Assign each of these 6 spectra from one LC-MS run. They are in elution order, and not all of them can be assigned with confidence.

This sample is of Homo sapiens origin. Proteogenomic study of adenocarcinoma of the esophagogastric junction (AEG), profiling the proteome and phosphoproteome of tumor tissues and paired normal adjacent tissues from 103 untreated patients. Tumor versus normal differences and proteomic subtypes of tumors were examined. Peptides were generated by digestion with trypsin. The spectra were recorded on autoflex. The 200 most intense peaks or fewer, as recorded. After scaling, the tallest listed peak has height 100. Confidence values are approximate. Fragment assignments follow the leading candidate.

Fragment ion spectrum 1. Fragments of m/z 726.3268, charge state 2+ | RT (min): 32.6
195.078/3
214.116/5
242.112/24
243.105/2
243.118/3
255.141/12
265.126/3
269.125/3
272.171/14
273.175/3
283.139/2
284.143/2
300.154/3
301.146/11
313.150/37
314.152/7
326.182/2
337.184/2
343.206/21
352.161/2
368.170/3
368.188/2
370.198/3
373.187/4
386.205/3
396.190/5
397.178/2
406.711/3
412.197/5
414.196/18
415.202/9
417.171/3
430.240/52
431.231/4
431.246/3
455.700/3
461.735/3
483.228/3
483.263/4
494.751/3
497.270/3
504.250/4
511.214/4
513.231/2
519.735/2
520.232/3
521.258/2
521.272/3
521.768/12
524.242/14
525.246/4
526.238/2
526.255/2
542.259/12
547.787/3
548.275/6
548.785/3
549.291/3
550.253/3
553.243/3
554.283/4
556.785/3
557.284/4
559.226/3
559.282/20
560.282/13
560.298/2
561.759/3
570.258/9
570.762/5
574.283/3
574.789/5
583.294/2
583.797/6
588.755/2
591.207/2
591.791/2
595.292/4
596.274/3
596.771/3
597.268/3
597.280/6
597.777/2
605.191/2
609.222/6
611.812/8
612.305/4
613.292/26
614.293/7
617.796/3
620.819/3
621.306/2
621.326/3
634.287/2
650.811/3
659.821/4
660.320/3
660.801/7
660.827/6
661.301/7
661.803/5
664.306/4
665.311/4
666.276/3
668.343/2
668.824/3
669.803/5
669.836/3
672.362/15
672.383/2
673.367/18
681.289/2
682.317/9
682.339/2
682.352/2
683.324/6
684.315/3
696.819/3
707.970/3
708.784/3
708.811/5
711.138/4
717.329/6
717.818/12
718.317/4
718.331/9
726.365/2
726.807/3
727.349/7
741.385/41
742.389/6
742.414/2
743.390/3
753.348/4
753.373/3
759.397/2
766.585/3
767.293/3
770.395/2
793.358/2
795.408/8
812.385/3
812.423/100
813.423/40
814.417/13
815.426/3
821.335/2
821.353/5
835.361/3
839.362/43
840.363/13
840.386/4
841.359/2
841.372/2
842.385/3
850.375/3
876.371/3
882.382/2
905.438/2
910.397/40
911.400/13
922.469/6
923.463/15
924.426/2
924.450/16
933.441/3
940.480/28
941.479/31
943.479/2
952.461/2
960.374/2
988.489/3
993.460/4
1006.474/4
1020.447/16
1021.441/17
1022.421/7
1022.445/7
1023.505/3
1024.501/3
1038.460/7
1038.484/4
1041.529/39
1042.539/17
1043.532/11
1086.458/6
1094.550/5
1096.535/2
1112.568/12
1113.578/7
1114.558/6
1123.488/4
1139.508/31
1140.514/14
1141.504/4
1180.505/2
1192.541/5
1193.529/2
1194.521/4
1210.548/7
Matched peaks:
- 214.116: a3
- 242.112: b3
- 243.118: b3 13C
- 255.141: y2-NH3
- 272.171: y2
- 273.175: y2 13C
- 313.150: b4
- 314.152: b4 13C
- 326.182: y3-NH3
- 343.206: y3
- 386.205: a5
- 396.190: b5-H2O
- 406.711: y8-H3PO4++
- 414.196: b5
- 415.202: b5 13C
- 430.240: y4
- 431.246: y4 13C
- 455.700: y8++
- 511.214: y9-NH3++
- 519.735: y9++
- 521.272: y10-H3PO4++
- 524.242: b6-H2O
- 525.246: b6-H2O 13C
- 526.255: b6-H2O 13C2
- 542.259: b6
- 556.785: y11-H3PO4++
- 559.282: y5
- 560.282: y5 13C
- 570.258: y10++
- 570.762: y10++ 13C
- 596.274: b7-NH3
- 597.268: y11-NH3++
- 613.292: b7
- 614.293: b7 13C
- 620.819: y13-H3PO4++
- 621.326: y13-H3PO4++ 13C
- 660.801: y13-H2O++
- 661.301: y13-H2O++ 13C
- 661.803: y13-H2O++ 13C2
- 669.803: y13++
- 672.362: y6
- 682.317: b8-H3PO4
- 683.324: b8-H3PO4 13C
- 717.329: p-H2O++
- 717.818: p-NH3++
- 718.317: p-NH3++ 13C
- 741.385: y7-H3PO4
- 742.389: y7-H3PO4 13C
- 743.390: y7-H3PO4 13C2
- 795.408: b9-H3PO4
- 812.423: y8-H3PO4
- 813.423: y8-H3PO4 13C
- 821.353: y7-H2O
- 839.362: y7
- 840.363: y7 13C
- 841.372: y7 13C2
- 910.397: y8
- 911.400: y8 13C
- 924.450: b10-H3PO4
- 940.480: y9-H3PO4
- 941.479: y9-H3PO4 13C
- 1020.447: y9-H2O
- 1021.441: y9-NH3
- 1022.421: b10
- 1022.445: y9-NH3 13C
- 1038.460: y9
- 1041.529: y10-H3PO4
- 1042.539: y10-H3PO4 13C
- 1112.568: y11-H3PO4
- 1113.578: y11-H3PO4 13C
- 1139.508: y10
- 1140.514: y10 13C
- 1192.541: y11-H2O
- 1193.529: y11-NH3
- 1210.548: y11
ID: [+42.0106]-AGAATQAS[+79.9663]LESAPR (confidence 99%)
Error: -4.3 ppm | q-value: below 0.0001 | Order not shown by the fragments: G2-A3, P13-R14

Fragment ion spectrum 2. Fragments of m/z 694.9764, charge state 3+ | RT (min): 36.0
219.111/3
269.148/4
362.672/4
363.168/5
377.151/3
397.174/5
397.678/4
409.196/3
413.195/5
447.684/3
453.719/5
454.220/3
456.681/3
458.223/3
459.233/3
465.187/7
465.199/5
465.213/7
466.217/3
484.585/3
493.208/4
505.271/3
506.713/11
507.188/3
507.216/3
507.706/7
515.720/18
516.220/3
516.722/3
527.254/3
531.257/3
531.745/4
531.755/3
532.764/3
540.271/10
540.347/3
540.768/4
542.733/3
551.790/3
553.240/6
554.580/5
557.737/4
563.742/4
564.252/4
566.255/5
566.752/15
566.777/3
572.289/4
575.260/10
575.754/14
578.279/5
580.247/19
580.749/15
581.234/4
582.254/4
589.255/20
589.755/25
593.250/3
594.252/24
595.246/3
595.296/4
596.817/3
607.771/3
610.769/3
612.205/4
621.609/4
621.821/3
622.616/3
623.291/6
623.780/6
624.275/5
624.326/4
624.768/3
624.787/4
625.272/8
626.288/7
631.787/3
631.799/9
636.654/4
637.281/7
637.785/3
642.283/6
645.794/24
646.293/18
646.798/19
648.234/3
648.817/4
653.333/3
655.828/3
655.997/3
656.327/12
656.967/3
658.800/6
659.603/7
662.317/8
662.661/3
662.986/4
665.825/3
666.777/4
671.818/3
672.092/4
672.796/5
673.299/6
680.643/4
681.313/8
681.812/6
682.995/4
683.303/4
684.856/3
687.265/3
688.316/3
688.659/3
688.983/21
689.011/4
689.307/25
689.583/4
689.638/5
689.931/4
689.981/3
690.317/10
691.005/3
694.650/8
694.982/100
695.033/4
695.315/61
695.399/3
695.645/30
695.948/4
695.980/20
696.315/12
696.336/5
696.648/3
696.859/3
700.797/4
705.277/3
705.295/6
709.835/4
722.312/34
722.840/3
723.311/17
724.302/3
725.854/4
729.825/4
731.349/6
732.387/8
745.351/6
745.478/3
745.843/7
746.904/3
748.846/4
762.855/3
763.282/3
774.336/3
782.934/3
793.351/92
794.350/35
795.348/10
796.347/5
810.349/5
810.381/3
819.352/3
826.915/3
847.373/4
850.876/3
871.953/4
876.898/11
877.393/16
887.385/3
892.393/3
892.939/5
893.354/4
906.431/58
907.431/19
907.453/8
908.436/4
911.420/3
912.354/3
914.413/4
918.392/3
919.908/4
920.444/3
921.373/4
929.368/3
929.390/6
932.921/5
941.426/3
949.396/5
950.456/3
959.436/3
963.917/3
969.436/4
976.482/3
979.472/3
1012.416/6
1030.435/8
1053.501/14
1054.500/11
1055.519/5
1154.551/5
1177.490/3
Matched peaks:
- 363.168: int. FNT
- 397.174: y7++
- 397.678: y7++ 13C
- 453.719: y8++
- 454.220: y8++ 13C
- 456.681: b7-NH3++
- 465.199: b7++
- 465.213: y4
- 466.217: y4 13C
- 506.713: b8-H2O++
- 507.216: b8-H2O++ 13C
- 515.720: b8++
- 516.220: b8++ 13C
- 516.722: b8++ 13C2
- 527.254: y9++
- 540.271: b9-H3PO4++
- 540.768: b9-H3PO4++ 13C
- 553.240: b4
- 580.247: b9-H2O++
- 580.749: b9-H2O++ 13C
- 589.255: b9++
- 589.755: b9++ 13C
- 594.252: y5
- 596.817: b10-H3PO4++
- 626.288: y11-NH3++
- 637.281: b10-NH3++
- 637.785: b10-NH3++ 13C
- 645.794: b10++
- 646.293: b10++ 13C
- 646.798: b10++ 13C2
- 662.317: p-H3PO4+++
- 672.796: b11-NH3++
- 673.299: b11-NH3++ 13C
- 681.313: b11++
- 681.812: b11++ 13C
- 688.983: p-H2O+++
- 689.307: p-NH3+++
- 689.638: p-NH3+++ 13C
- 694.982: p+++
- 695.315: p+++ 13C
- 695.645: p+++ 13C2
- 695.980: p+++ 13C3
- 705.295: y6-NH3
- 722.312: y6
- 723.311: y6 13C
- 745.351: b12++
- 793.351: y7
- 794.350: y7 13C
- 795.348: y7 13C2
- 796.347: y7 13C3
- 850.876: y15-H3PO4++
- 906.431: y8
- 907.431: y8 13C
- 908.436: y8 13C2
- 912.354: b7-NH3
- 918.392: b15++
- 929.390: b7
- 963.917: y16++
- 1012.416: b8-H2O
- 1030.435: b8
- 1053.501: y9
- 1054.500: y9 13C
- 1154.551: y10
- 1177.490: b9
ID: RKTS[+79.9663]DFNTFLAQEGC[+57.0215]TK (confidence 70%); RKT[+79.9663]SDFNTFLAQEGC[+57.0215]TK (confidence 30%)

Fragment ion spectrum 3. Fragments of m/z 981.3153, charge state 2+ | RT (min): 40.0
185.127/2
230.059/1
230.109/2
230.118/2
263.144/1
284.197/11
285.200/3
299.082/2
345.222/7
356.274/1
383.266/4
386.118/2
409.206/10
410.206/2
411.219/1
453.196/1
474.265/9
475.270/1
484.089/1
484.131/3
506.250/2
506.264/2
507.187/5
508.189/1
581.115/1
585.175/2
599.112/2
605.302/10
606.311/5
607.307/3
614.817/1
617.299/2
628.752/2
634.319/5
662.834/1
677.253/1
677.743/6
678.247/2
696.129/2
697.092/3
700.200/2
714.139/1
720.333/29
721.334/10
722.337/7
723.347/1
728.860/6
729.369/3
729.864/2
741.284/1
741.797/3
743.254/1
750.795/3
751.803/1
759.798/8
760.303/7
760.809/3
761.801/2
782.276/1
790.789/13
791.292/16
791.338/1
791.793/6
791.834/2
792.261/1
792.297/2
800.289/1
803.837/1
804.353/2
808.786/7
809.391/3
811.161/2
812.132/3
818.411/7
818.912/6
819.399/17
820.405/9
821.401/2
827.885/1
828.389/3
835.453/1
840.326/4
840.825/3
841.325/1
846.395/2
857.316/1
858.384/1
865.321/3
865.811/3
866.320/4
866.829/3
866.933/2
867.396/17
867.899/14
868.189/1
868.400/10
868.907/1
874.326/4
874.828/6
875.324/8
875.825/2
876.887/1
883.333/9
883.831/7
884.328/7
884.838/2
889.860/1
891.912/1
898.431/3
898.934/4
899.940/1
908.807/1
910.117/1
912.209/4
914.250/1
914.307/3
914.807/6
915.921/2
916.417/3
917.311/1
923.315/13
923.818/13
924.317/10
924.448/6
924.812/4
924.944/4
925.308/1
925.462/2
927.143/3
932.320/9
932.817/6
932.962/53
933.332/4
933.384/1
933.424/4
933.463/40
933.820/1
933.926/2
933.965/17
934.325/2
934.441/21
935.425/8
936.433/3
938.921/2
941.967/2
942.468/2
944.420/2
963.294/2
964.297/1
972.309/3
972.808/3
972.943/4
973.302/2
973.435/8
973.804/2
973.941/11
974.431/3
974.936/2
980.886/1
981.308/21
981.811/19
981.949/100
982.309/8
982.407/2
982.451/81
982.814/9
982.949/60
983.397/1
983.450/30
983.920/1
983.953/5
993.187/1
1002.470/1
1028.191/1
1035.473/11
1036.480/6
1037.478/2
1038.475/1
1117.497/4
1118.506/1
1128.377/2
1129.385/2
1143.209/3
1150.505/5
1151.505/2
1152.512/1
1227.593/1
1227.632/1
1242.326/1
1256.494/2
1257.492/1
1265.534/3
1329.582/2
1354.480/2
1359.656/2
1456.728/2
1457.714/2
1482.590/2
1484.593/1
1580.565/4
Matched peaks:
- 230.059: b2-H2O
- 345.222: y3
- 474.265: y4
- 475.270: y4 13C
- 484.089: b4-H3PO4
- 599.112: b5-H3PO4
- 605.302: y5
- 606.311: y5 13C
- 697.092: b5
- 714.139: b6-H3PO4
- 720.333: y6
- 721.334: y6 13C
- 722.337: y6 13C2
- 723.347: y6 13C3
- 808.786: y14-H3PO4++
- 812.132: b6
- 819.399: y7
- 820.405: y7 13C
- 821.401: y7 13C2
- 916.417: y8-H2O
- 927.143: b7
- 932.320: p-H3PO4++
- 932.817: p-H3PO4++ 13C
- 934.441: y8
- 972.309: p-H2O++
- 972.808: p-H2O++ 13C
- 973.302: p-H2O++ 13C2
- 973.804: p-H2O++ 13C3
- 981.308: p++
- 981.811: p++ 13C
- 982.309: p++ 13C2
- 982.814: p++ 13C3
- 1028.191: b8
- 1035.473: y9
- 1036.480: y9 13C
- 1037.478: y9 13C2
- 1038.475: y9 13C3
- 1143.209: b9
- 1150.505: y10
- 1151.505: y10 13C
- 1152.512: y10 13C2
- 1265.534: y11
ID: C[+57.0215]SS[+79.9663]S[+79.9663]DDDTDVDMEGLR (confidence 45%); C[+57.0215]S[+79.9663]S[+79.9663]SDDDTDVDMEGLR (confidence 30%); C[+57.0215]S[+79.9663]SS[+79.9663]DDDTDVDMEGLR (confidence 25%)

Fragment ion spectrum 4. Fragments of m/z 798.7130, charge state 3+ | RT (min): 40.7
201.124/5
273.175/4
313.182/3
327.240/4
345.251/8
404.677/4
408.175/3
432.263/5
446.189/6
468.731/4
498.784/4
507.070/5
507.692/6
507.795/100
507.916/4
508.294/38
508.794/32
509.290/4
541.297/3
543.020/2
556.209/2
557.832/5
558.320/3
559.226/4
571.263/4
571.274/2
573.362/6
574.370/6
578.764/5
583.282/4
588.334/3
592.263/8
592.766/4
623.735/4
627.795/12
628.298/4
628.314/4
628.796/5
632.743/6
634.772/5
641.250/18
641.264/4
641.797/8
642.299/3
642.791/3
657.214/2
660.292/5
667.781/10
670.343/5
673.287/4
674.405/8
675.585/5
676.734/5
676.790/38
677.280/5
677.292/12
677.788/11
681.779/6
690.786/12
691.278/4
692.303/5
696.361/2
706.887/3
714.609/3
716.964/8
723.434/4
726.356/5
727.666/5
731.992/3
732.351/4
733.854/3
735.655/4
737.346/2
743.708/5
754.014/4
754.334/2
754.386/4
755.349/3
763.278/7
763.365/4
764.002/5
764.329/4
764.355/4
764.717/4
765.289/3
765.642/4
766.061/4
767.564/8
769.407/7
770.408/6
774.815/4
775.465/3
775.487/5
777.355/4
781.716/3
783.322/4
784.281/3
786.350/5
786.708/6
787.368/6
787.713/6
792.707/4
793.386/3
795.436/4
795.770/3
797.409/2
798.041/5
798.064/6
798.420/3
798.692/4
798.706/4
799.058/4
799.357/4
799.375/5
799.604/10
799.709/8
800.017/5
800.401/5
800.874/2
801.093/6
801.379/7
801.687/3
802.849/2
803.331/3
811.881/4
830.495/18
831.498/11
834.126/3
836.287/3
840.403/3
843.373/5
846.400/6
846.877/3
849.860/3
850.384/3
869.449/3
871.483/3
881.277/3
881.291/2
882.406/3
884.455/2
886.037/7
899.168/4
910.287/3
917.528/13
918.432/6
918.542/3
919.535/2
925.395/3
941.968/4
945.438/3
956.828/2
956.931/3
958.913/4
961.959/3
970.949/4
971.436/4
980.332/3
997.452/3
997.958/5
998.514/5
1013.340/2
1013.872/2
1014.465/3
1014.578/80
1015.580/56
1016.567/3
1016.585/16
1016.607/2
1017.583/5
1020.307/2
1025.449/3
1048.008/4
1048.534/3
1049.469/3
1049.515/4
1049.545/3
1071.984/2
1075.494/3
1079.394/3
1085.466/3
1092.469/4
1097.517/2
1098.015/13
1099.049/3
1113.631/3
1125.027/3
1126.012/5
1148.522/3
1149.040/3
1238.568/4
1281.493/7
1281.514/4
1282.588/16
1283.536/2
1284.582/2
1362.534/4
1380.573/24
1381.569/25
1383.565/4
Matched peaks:
- 201.124: b2
- 327.240: y3-H2O
- 345.251: y3
- 498.784: y10-H2O++
- 507.795: y10++
- 508.294: y10++ 13C
- 508.794: y10++ 13C2
- 541.297: b6-H2O
- 571.274: int. PSGVTE
- 573.362: y5
- 592.263: b12-H3PO4++
- 592.766: b12-H3PO4++ 13C
- 641.250: b12++
- 641.797: b13-H3PO4++
- 642.299: b13-H3PO4++ 13C
- 674.405: y6
- 681.779: b13-H2O++
- 690.786: b13++
- 696.361: b7
- 733.854: b15-H3PO4++
- 766.061: p-H3PO4+++
- 792.707: p-H2O+++
- 811.881: b17-H3PO4++
- 830.495: y8
- 831.498: y8 13C
- 869.449: y17-H3PO4++
- 917.528: y9
- 918.432: y17++
- 997.452: y19++
- 997.958: y19++ 13C
- 1014.578: y10
- 1015.580: y10 13C
- 1016.585: y10 13C2
- 1017.583: y10 13C3
- 1025.449: b20++
- 1048.534: y21-H3PO4++
- 1097.517: y21++
- 1099.049: y22-H3PO4++
- 1113.631: y11
- 1281.493: b12
- 1282.588: b13-H3PO4
- 1362.534: b13-H2O
- 1380.573: b13
- 1381.569: b13 13C
ID: VTTVASHTS[+79.9663]DSDVPSGVTEVVVK (confidence 25%); VTT[+79.9663]VASHTSDSDVPSGVTEVVVK (confidence 20%); VTTVAS[+79.9663]HTSDSDVPSGVTEVVVK (confidence 15%); VTTVASHTSDS[+79.9663]DVPSGVTEVVVK (confidence 15%)

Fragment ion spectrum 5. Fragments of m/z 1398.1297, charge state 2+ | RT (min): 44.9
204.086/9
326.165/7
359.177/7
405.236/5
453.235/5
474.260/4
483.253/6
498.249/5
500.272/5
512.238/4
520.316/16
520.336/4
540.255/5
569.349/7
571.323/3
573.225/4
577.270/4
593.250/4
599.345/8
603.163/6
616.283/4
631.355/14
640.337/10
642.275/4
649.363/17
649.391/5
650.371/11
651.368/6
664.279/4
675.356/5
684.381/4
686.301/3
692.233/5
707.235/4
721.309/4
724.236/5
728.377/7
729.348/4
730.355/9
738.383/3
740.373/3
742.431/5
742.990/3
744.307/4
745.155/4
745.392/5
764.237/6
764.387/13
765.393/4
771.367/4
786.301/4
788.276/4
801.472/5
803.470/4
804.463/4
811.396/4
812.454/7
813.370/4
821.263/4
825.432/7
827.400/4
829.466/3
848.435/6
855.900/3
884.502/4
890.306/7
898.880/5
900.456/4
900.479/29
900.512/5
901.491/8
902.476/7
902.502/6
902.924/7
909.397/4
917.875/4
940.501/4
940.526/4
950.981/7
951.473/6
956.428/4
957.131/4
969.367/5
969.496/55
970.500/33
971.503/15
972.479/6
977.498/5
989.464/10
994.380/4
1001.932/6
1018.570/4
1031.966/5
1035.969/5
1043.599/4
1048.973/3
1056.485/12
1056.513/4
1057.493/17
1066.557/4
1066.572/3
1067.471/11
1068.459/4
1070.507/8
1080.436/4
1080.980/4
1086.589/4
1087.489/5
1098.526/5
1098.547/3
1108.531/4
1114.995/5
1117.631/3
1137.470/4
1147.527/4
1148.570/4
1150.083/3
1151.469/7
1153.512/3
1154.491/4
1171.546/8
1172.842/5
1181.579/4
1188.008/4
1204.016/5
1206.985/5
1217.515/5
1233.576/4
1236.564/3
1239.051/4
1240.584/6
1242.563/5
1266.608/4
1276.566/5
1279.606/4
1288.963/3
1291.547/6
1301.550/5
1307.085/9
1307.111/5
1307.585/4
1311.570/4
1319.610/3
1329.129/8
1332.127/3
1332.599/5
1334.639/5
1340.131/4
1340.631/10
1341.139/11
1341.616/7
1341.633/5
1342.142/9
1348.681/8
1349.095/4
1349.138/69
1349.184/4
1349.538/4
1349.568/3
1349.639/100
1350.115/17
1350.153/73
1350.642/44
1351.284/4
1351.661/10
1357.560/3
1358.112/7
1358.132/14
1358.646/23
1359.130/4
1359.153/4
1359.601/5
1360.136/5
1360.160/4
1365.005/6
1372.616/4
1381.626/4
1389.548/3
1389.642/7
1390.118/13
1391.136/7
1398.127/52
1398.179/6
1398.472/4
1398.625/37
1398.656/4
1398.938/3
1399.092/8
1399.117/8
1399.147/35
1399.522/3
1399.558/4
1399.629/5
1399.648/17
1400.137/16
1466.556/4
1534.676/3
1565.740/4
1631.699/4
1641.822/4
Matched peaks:
- 498.249: b5-H2O
- 520.316: y4
- 631.355: y5-H2O
- 649.363: y5
- 650.371: y5 13C
- 651.368: y5 13C2
- 764.387: y6
- 765.393: y6 13C
- 855.900: y14-H2O++
- 900.479: b8
- 901.491: b8 13C
- 902.502: b8 13C2
- 902.924: b16-H3PO4++
- 969.496: b9-H3PO4
- 970.500: b9-H3PO4 13C
- 971.503: b9-H3PO4 13C2
- 1056.485: y8
- 1066.557: b10-H3PO4
- 1067.471: b9
- 1153.512: y9-H2O
- 1154.491: y9-NH3
- 1171.546: y9
- 1188.008: b20++
- 1233.576: y20++
- 1332.599: y22-H2O++
- 1340.631: b12-H2O
- 1341.616: y22++
- 1341.633: b12-H2O 13C
- 1349.138: p-H3PO4++
- 1389.642: p-NH3++
- 1398.127: p++
- 1398.625: p++ 13C
- 1534.676: y12
- 1631.699: y13
ID: ISESVLRDS[+79.9663]PPPHEDYEDEVFVR (confidence 90%)
Error: -1.4 ppm | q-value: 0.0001 | Order not shown by the fragments: S2-E3, S4-D8, P12-E14, Y16-E17, F21-R23

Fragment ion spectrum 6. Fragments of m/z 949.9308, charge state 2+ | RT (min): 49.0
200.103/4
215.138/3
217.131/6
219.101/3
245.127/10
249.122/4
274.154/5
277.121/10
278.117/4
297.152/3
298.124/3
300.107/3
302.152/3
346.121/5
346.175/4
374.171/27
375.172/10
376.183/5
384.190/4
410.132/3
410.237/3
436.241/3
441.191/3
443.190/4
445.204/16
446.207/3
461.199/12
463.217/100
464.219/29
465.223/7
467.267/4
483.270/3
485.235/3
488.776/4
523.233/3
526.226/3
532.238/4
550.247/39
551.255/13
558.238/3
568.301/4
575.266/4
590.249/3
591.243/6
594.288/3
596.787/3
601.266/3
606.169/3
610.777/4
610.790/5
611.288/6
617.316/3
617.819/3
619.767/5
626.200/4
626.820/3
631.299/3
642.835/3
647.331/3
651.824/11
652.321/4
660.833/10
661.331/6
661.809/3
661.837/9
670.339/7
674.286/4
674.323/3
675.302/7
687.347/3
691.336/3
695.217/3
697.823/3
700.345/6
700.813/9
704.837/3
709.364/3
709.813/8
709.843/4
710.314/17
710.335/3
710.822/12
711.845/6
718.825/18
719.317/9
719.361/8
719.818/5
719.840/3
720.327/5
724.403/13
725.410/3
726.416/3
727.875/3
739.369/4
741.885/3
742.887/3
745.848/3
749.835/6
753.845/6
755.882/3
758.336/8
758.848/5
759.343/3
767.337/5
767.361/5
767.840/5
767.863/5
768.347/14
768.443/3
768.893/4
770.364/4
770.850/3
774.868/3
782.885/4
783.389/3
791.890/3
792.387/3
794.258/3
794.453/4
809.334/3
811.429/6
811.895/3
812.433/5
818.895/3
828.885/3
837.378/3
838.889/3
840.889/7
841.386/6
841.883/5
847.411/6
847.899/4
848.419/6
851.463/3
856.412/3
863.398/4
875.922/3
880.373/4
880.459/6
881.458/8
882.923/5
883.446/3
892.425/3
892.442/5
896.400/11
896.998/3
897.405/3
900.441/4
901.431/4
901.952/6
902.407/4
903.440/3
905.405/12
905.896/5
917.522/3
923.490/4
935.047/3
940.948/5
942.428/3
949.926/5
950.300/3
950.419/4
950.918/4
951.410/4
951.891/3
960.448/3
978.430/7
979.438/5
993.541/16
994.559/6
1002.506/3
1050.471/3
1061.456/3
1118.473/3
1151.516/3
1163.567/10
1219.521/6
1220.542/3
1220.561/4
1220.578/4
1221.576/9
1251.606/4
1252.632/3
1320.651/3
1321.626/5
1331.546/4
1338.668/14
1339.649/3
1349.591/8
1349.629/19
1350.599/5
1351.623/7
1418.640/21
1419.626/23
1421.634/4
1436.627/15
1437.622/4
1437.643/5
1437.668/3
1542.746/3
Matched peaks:
- 200.103: b2
- 217.131: int. PF-CO
- 245.127: int. PF
- 346.121: int. EES
- 374.171: int. PFE
- 375.172: int. PFE 13C
- 410.132: int. S[+79.9663]LE
- 445.204: y4-H2O
- 446.207: y4-H2O 13C
- 461.199: int. ESPF
- 463.217: y4
- 464.219: y4 13C
- 465.223: y4 13C2
- 532.238: y5-H2O
- 550.247: y5
- 551.255: y5 13C
- 568.301: b6
- 610.790: b11++
- 611.288: b11++ 13C
- 675.302: b12++
- 709.813: b13-H2O++
- 710.314: b13-NH3++
- 710.822: b13-NH3++ 13C
- 718.825: b13++
- 724.403: b7
- 725.410: b7 13C
- 758.336: b14-H2O++
- 758.848: b14-NH3++
- 759.343: b14-NH3++ 13C
- 767.361: b14++
- 767.863: b14++ 13C
- 791.890: b15-H3PO4++
- 792.387: b15-H3PO4++ 13C
- 811.429: b8
- 812.433: b8 13C
- 840.889: b15++
- 841.386: b15++ 13C
- 841.883: b15++ 13C2
- 856.412: b16-H3PO4++
- 880.459: b9-H3PO4
- 896.400: b16-H2O++
- 905.405: b16++
- 949.926: p++
- 950.419: p++ 13C
- 950.918: p++ 13C2
- 978.430: b9
- 979.438: b9 13C
- 993.541: b10-H3PO4
- 1220.561: b11
- 1251.606: b12-H3PO4
- 1331.546: y11
- 1338.668: b13-H3PO4
- 1349.591: b12
- 1350.599: b12 13C
- 1418.640: b13-H2O
- 1419.626: b13-NH3
- 1436.627: b13
- 1437.622: b13 13C
ID: AQTGPLRSS[+79.9663]LEESPFEA (confidence 80%); AQTGPLRS[+79.9663]SLEESPFEA (confidence 15%)